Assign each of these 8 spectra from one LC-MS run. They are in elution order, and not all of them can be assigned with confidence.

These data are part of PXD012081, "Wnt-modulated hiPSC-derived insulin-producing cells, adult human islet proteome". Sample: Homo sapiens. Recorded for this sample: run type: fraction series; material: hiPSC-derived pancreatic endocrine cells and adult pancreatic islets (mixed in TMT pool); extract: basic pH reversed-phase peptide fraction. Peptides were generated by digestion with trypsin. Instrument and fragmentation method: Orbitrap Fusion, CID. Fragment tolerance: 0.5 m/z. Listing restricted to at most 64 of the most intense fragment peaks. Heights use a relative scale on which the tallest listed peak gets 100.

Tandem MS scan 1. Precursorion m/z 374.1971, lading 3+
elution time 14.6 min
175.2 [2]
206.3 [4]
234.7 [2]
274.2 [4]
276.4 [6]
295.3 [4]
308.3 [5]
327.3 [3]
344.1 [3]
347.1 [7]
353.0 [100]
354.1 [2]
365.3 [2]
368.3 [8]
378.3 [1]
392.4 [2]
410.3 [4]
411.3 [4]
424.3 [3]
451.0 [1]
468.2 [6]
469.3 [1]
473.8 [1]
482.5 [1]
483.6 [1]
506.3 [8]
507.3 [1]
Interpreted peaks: 274.2 is y2 +VR | 468.2 is y4 +GH | 308.3 is y5++ +M[+15.9949] | 506.3 is b2 +[+229.1629]-FE | 424.3 is b5++ +M[+15.9949]GH | 469.3 is y4 isotope | 507.3 is b2 isotope
Peptide candidates:
- [+229.1629]-FEM[+15.9949]GHVR 0.99
PTMs: a TMT 6/10/11-plex tag on the N-terminus and oxidation on M3 | From protein: Procollagen-lysine,2-oxoglutarate 5-dioxygenase 1 (PLOD1, Q02809)

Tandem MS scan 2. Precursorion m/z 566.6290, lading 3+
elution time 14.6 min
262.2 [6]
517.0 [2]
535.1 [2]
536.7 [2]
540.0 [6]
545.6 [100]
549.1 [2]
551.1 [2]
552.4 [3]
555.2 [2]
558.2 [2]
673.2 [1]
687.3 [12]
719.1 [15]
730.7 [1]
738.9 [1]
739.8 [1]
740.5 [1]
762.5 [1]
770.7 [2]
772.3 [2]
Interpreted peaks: 262.2 is y2 +SR | 719.1 is b8++
Peptide candidates:
- [+229.1629]-K[+229.1629]M[+15.9949]ENC[+57.0215]LGESR 0.60

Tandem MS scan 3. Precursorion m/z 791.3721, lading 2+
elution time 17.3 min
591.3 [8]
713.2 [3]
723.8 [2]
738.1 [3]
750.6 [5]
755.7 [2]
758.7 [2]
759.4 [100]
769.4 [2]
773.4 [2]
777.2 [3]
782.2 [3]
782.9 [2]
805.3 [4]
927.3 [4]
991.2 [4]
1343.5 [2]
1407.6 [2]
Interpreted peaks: 591.3 is y5 | 805.3 is y7 +VD | 777.2 is b5 | 1407.6 is b11 | 759.4 is b5-H2O | 782.2 is precursor-H2O++
Peptide candidates:
- [+229.1629]-M[+15.9949]NNGDVDLTSDR 0.90
PTMs: a TMT 6/10/11-plex tag on the N-terminus and oxidation on M1 | From protein: Contactin-1 (CNTN1, Q12860)

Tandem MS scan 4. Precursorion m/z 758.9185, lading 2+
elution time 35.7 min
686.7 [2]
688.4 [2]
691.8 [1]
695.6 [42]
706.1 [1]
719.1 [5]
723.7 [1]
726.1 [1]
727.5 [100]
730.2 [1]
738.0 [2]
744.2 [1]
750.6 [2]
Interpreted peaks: none made
Peptide candidates:
- [+229.1629]-M[+15.9949]VNYIQM[+15.9949]K[+229.1629] 0.60

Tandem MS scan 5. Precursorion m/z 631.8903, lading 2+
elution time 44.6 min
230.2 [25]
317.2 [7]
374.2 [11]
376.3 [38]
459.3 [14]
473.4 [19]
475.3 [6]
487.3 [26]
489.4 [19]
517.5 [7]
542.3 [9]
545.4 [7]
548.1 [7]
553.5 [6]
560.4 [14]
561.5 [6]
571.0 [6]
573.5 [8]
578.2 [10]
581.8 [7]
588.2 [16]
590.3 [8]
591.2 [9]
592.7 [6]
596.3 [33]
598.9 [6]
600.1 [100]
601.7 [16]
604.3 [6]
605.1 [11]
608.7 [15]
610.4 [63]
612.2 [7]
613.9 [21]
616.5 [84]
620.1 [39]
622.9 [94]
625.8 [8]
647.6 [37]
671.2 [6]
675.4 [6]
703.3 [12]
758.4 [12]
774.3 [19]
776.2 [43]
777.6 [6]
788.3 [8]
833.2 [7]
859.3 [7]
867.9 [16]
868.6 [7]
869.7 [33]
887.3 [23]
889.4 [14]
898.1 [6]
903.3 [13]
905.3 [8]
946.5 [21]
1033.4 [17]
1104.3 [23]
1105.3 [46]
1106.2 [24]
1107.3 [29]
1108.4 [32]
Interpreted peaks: 376.3 is y1 +K[+229.1629] | 489.4 is y2 +L | 560.4 is y3 +A | 647.6 is y4 +S | 776.2 is y5 +E | 889.4 is y6 +I | 946.5 is y7 +G | 317.2 is b1 +[+229.1629]-S | 374.2 is b2 +G | 487.3 is b3 +I | 616.5 is b4 +E | 703.3 is b5 +S | 774.3 is b6 +A | 887.3 is b7 +L | 542.3 is y3-H2O | 758.4 is y5-H2O | 459.3 is a3 | 675.4 is a5 | 622.9 is precursor-H2O++ | 561.5 is y3 isotope
Peptide candidates:
- [+229.1629]-SGIESALK[+229.1629] 0.99
PTMs: a TMT 6/10/11-plex tag on the N-terminus and a TMT 6/10/11-plex tag on K8 | From protein: Intraflagellar transport protein 57 homolog (IFT57, Q9NWB7)

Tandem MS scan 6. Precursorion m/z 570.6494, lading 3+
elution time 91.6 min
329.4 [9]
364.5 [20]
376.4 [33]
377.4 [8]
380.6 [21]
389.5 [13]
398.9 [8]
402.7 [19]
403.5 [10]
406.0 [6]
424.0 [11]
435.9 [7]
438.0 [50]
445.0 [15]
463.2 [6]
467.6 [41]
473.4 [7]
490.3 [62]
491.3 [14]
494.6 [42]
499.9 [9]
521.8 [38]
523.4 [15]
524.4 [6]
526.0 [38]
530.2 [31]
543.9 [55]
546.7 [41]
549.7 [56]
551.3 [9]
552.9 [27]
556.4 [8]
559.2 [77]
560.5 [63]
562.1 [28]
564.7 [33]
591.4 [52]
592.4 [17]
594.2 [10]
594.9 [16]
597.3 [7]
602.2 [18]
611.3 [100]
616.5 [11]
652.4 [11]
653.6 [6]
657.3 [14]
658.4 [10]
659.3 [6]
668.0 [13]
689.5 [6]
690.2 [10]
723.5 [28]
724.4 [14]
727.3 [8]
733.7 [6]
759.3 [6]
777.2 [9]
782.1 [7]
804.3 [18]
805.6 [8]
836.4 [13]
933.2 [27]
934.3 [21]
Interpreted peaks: 376.4 is y1 +K[+229.1629] | 490.3 is y2 +N | 591.4 is y3 +T | 657.3 is b4 | 804.3 is b5 +M[+15.9949] | 402.7 is b5++ | 467.6 is b6++ +E | 560.5 is b7++ +W | 668.0 is b9++ +TN | 473.4 is y2-NH3 | 759.3 is y4-H2O | 551.3 is b7-H2O++ | 329.4 is b1 or b4++ | 564.7 is precursor-H2O+++ | 377.4 is y1 isotope | 491.3 is y2 isotope | 592.4 is y3 isotope
Peptide candidates:
- [+229.1629]-VSQLM[+15.9949]EWTNK[+229.1629] 0.99
PTMs: a TMT 6/10/11-plex tag on the N-terminus, oxidation on M5 and a TMT 6/10/11-plex tag on K10 | From protein: Dolichyl-diphosphooligosaccharide--protein glycosyltransferase subunit MAGT1 (MAGT1, Q9H0U3)

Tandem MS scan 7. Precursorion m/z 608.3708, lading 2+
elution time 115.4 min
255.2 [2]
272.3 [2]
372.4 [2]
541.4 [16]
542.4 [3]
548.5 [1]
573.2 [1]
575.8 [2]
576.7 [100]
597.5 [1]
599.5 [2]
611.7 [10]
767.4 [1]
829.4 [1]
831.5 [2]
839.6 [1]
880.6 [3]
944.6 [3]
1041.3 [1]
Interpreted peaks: 272.3 is y2 +PR | 611.7 is y5 +LII | 831.5 is b5 | 944.6 is b6 +I | 599.5 is precursor-H2O++
Peptide candidates:
- [+229.1629]-M[+15.9949]IDLIIPR 0.90
PTMs: a TMT 6/10/11-plex tag on the N-terminus and oxidation on M1 | From protein: Delta-1-pyrroline-5-carboxylate synthase (ALDH18A1, P54886)

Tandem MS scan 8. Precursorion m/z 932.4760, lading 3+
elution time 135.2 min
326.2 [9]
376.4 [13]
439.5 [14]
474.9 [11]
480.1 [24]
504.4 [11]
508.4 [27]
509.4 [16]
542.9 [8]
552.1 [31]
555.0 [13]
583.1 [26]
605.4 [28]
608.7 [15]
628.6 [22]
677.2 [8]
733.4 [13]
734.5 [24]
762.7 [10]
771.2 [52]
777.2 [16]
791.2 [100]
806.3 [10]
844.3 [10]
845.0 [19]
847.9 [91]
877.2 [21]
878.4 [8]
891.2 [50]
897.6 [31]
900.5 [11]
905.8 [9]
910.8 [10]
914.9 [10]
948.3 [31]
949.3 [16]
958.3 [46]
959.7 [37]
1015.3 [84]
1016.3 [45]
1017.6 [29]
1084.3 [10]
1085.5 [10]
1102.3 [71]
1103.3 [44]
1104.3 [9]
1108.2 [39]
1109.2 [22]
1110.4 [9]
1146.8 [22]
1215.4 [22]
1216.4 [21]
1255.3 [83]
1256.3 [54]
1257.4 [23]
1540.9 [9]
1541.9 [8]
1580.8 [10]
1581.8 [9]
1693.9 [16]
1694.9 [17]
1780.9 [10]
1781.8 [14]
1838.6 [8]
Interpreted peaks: 504.4 is y2 +QK[+229.1629] | 605.4 is y3 +T | 733.4 is y4 +Q | 958.3 is y6 +PQ | 1015.3 is y7 +G | 508.4 is y7++ | 1102.3 is y8 +S | 552.1 is y8++ | 1215.4 is y9 +I | 771.2 is y12++ +PDI | 959.7 is y15++ +AC[+57.0215]F | 677.2 is b4 | 806.3 is b5 +E | 877.2 is b6 +A | 948.3 is b7 +A | 1108.2 is b8 +C[+57.0215] | 1255.3 is b9 +F | 734.5 is b11++ +PD | 791.2 is b12++ +I | 847.9 is b13++ +I | 891.2 is b14++ +S | 1146.8 is b19++ | 1084.3 is y8-H2O | 844.3 is y13++ or y5-NH3 | 949.3 is b7 isotope | 1016.3 is y7 isotope | 1103.3 is y8 isotope | 1109.2 is b8 isotope | 1256.3 is b9 isotope
Peptide candidates:
- [+229.1629]-MTSQEAAC[+57.0215]FPDIISGPQQTQK[+229.1629] 0.99
PTMs: a TMT 6/10/11-plex tag on the N-terminus, carbamidomethylation on C8 and a TMT 6/10/11-plex tag on K21 | From protein: Lysine-specific histone demethylase 1A (KDM1A, O60341)